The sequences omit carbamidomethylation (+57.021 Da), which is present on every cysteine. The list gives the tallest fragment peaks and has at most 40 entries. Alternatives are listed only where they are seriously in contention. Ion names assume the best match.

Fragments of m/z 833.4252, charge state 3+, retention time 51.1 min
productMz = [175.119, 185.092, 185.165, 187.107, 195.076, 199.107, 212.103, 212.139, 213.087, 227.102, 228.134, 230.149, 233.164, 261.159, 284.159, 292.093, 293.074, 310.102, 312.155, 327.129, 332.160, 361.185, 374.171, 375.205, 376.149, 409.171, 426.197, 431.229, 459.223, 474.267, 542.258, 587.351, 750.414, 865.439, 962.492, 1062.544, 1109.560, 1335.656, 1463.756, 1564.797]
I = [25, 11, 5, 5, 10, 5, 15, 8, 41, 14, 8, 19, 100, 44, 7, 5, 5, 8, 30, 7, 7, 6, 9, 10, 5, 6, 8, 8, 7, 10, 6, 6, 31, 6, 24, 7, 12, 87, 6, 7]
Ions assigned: no assignments
Leading candidate: no reliable match

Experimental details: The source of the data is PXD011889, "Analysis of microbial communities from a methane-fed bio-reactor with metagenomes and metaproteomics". The proteins had been digested by trypsin. Fragmentation: HCD; instrument: Q Exactive Plus.